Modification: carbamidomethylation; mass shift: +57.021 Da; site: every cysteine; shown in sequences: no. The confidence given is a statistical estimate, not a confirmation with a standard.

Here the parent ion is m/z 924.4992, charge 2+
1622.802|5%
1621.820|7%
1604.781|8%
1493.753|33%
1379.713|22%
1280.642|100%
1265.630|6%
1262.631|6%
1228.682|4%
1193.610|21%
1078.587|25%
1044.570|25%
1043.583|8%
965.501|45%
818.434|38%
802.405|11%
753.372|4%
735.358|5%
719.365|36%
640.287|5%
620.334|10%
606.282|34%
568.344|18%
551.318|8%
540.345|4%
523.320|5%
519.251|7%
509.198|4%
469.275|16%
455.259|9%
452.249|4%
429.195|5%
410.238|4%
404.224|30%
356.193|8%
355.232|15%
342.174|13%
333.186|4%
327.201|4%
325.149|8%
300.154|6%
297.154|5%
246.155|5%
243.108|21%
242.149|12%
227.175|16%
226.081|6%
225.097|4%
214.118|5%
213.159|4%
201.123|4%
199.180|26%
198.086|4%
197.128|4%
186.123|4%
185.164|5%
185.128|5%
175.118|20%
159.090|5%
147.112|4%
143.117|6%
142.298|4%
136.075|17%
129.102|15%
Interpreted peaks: 175.118 (y1 +R), 246.155 (y2 +A), 333.186 (y3 +S), 404.224 (y4 +A), 519.251 (y5 +D), 606.282 (y6 +S), 719.365 (y7 +I), 818.434 (y8 +V), 965.501 (y9 +F), 1078.587 (y10 +L), 1193.610 (y11 +D), 1280.642 (y12 +S), 1379.713 (y13 +V), 1493.753 (y14 +N), 1621.820 (y15 +Q), 227.175 (b2 +II), 355.232 (b3 +Q), 469.275 (b4 +N), 568.344 (b5 +V), 1262.631 (y12-H2O), 1604.781 (y15-NH3), 802.405 (y15-H2O++), 452.249 (b4-NH3), 551.318 (b5-NH3), 753.372 (b7-NH3), 199.180 (a2), 540.345 (a5), 185.164 (internal VI-CO), 186.123 (internal NV-CO), 201.123 (internal IS), 213.159 (internal VI), 214.118 (internal NV), 242.149 (internal IQ), 243.108 (internal QN), 342.174 (internal QNV), 356.193 (internal IQN), 455.259 (internal IQNV)
Best hit: IIQNVSDLFVISDASAR, 99%
Modifications: none | Formula: C81H134N22O27 | Error: +2.7 ppm | Intensity explained: 78% | Bond coverage: 15 of 16 | Precursor neutral mass: 1846.984 Da

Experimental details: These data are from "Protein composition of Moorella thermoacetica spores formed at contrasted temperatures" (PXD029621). This sample is of Moorella thermoacetica ATCC 39073 origin. Conditions of this sample: strain: ATCC 39073; material: spores; treatment: sporulation at 55 °C; medium: meat liver agar; extract: total spore protein extract. Proteins were proteolysed with trypsin. Mass spectrometer: Exactive Plus. Fragmentation method: HCD.